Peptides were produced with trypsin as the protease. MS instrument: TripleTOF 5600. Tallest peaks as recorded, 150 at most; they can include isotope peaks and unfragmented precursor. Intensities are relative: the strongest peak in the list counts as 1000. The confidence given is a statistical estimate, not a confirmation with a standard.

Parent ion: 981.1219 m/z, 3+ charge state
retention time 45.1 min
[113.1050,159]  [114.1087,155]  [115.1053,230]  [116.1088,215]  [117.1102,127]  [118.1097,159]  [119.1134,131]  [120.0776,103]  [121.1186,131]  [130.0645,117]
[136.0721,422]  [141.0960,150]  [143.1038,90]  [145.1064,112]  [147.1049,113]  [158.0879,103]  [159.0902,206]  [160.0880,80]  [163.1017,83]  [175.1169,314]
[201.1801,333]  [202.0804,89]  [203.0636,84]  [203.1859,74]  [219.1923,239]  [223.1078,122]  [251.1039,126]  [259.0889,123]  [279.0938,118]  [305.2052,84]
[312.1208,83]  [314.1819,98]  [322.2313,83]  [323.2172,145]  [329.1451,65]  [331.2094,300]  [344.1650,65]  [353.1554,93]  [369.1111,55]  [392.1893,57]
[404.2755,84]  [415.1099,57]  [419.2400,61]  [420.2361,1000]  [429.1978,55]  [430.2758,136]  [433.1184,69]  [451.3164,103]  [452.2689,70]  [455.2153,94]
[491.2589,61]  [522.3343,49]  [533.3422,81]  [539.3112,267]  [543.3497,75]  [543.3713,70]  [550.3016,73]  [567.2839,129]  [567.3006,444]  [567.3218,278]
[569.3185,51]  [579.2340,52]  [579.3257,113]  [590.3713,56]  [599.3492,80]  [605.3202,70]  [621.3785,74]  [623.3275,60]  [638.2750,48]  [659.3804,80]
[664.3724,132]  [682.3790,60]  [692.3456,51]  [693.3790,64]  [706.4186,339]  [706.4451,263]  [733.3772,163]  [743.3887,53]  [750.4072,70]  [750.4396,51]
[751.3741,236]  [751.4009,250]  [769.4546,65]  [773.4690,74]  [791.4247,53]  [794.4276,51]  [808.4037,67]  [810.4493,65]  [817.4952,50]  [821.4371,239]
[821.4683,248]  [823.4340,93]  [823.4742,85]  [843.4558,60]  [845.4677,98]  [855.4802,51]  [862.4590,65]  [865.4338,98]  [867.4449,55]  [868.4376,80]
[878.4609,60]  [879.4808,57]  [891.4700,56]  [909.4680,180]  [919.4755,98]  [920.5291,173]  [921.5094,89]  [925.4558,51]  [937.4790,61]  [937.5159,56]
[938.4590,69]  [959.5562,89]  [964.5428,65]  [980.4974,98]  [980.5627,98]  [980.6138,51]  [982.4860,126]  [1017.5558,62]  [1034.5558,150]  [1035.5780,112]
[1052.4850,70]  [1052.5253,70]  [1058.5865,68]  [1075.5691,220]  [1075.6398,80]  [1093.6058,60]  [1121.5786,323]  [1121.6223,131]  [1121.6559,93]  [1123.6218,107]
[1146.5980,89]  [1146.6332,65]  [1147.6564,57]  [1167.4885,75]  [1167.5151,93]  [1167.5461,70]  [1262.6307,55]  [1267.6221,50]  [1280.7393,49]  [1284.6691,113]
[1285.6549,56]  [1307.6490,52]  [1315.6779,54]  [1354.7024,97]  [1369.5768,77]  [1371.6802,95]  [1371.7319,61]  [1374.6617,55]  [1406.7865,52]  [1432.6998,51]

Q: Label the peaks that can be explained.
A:
b1: 420.2361
b2: 567.3006
immonium Y: 136.0721
y6: 706.4186
y10: 1121.5786
y1: 175.1169
y3: 331.2094
a2: 539.3112
b4: 751.4009
y7: 821.4371
reporter: 115.1053
reporter: 116.1088
immonium W: 159.0902
a5: 909.4680
y8: 920.5291
b4-H2O: 733.3772
reporter: 113.1050
reporter: 118.1097
reporter: 114.1087
y9: 1034.5558
y4: 430.2758
b3: 664.3724
reporter: 119.1134
reporter: 121.1186
reporter: 117.1102
y11: 1284.6691
b5-H2O: 919.4755
y3-NH3: 314.1819
y12: 1371.6802
b7: 1167.5151
b9: 1369.5768
y5: 543.3713
b6: 1052.4850
internal N(+0.98)DSD: 433.1184
internal NVD: 329.1451
y9-NH3: 1017.5558
b5: 937.4790
y11-NH3: 1267.6221

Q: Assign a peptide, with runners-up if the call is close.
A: (+304.21)-DFPSWN(+0.98)DSDNSSYSNVDYLVGVR - very likely

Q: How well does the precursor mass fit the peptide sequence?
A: Theoretical m/z = 981.1192, thus error = +2.8 ppm.

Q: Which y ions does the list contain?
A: y1, y3, y4, y5, y6, y7, y8, y9, y10, y11 and y12.

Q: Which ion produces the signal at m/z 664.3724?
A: At m/z 664.3724 the ion is b3, which denotes the first 3 residues (DFP), charge 1+.

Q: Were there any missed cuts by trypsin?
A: No missed cleavages.